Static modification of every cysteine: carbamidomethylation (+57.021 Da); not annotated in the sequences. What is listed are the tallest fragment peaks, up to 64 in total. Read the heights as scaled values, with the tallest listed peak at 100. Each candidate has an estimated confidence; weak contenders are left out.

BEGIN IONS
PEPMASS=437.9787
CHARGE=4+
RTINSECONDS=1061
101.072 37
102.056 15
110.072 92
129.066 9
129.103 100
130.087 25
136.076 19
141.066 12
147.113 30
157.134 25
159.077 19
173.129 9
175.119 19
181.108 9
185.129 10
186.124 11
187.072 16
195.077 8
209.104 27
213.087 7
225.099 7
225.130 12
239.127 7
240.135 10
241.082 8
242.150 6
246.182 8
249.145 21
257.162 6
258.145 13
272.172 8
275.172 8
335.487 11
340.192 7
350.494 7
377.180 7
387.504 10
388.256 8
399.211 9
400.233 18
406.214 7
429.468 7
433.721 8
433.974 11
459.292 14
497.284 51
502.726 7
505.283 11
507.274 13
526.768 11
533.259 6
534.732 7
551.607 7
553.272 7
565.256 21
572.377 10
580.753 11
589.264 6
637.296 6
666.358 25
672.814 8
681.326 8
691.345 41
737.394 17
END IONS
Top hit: KEVHDSESHQLALQK (very strong)
Elemental formula: C74H121N23O26
Monoisotopic mass: 1747.8853 Da
Precursor error: +0.2 ppm
Share of listed intensity explained: 44%
Protein: Serine/threonine-protein kinase MRCK beta (Cdc42bpb, Q7TT50)
Residues the ladder does not order: K1-E2, V3-H9
Assignments: 129.103 = y1-H2O, 110.072 = imm. H, 101.072 = imm. Q, 147.113 = y1, 130.087 = y1-NH3, 102.056 = imm. E, 459.292 = y4, 258.145 = b2, 580.753 = b10-NH3++, 433.974 = precursor-NH3++++ M+1, 572.377 = y5, 240.135 = b2-H2O, 433.721 = precursor-NH3++++, 275.172 = y2, 681.326 = b12++, 672.814 = b12-NH3++, 388.256 = y3, 350.494 = b9+++, 239.127 = b4-NH3++, 589.264 = b10++, 637.296 = b11-NH3++, 257.162 = y2-H2O

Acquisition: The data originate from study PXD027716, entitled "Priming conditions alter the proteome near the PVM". The sample was taken from Mus musculus. Experimental condition: strain: T. gondii ME49 expressing GFP and luciferase; material: bone marrow-derived dendritic cells; treatment: Toxoplasma gondii infection; time: 2 h post-infection. Protein digestion was performed with trypsin. Setup: Q Exactive HF, HCD.